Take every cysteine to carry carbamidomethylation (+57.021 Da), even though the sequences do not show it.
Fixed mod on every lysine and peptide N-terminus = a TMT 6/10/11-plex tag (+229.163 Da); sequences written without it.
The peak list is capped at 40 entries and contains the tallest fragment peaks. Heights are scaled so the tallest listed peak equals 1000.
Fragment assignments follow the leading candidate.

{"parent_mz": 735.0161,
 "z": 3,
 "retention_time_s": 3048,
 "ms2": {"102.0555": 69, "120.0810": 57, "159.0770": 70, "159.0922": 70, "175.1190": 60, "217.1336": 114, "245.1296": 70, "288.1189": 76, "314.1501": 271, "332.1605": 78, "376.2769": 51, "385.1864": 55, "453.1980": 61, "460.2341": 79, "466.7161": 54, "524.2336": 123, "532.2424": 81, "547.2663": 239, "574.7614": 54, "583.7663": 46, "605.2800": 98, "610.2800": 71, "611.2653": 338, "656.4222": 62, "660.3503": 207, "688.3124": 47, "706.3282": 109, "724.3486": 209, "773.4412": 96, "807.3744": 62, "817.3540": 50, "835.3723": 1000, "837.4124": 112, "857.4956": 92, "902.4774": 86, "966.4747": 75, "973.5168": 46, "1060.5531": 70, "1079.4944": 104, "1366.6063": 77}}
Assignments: 175.1190 y1 +R, 453.1980 y3 +MM[Oxidation], 524.2336 y4 +A, 611.2653 y5 +S, 724.3486 y6 +L, 966.4747 y8 +EL, 605.2800 b3 +MED, 706.3282 b4 +T, 835.3723 b5 +E, 1079.4944 b7 +PF, 1366.6063 b10 +SAE, 460.2341 y4-CH4SO, 547.2663 y5-CH4SO, 660.3503 y6-CH4SO, 902.4774 y8-CH4SO, 973.5168 y9-CH4SO, 1060.5531 y10-CH4SO, 688.3124 b4-H2O, 817.3540 b5-H2O, 807.3744 a5, 159.0770 internal SA, 217.1336 internal PF-CO, 245.1296 internal PF, 288.1189 internal SAE, 314.1501 internal PFS-H2O, 332.1605 internal PFS, 532.2424 internal PFSAE, 102.0555 imm(E), 120.0810 imm(F)
What it could be:
- MEDTEPFSAELLSAMM[Oxidation]R	moderate
- MEDTEPFSAELLSAM[Oxidation]MR	very low
The doubt is over which residue is modified.
From protein: Guanine nucleotide-binding protein G(o) subunit alpha (Gnao1, P59215) | Taxon: Rattus norvegicus | Measured neutral mass: 2202.026 Da

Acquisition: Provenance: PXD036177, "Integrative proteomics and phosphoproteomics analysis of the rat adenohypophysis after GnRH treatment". Sample origin: Rattus norvegicus. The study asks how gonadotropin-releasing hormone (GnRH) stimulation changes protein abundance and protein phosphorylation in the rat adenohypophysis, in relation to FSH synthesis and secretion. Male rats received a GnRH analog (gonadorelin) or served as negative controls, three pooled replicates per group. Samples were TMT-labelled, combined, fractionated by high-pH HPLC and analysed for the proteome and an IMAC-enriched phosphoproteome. The sample: material: adenohypophysis; multiplexed conditions: negative control and GnRH (gonadorelin) treated. Proteins were proteolysed with trypsin. Run on Q Exactive HF, fragmented with HCD.